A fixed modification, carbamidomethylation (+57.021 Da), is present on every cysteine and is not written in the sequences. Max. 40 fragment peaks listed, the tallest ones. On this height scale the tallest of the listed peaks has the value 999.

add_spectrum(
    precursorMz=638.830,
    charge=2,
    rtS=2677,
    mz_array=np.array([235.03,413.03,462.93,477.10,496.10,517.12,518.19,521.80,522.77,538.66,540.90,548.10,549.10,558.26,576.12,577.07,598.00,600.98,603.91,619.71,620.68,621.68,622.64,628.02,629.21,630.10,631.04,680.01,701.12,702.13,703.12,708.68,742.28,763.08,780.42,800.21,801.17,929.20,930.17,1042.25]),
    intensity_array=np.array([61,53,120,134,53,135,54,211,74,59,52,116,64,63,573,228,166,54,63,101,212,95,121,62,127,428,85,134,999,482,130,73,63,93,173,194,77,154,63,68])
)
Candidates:
1) YAIEVPSEVNR [very high]
PTMs: none
Theoretical neutral mass: 1275.6459 Da
Bond coverage: 5 of 10
Precursor neutral mass: 1275.645 Da
Assigned peaks: b2 at 235.03 | b4 at 477.10 | y4 at 517.12 | y4 isotope at 518.19 | y9++ at 521.80 | a5 or y10-H2O++ at 548.10 | b5-H2O at 558.26 | b5 at 576.12 | b5 isotope at 577.07 | y6 at 701.12 | y6 isotope at 702.13 | b7-H2O at 742.28 | y7 at 800.21 | y7 isotope at 801.17 | y8 at 929.20 | y8 isotope at 930.17 | y9 at 1042.25

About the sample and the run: The peptides come from proteins digested with trypsin. Fragmentation used: CID. Expect fragment mass errors of up to 0.5 m/z.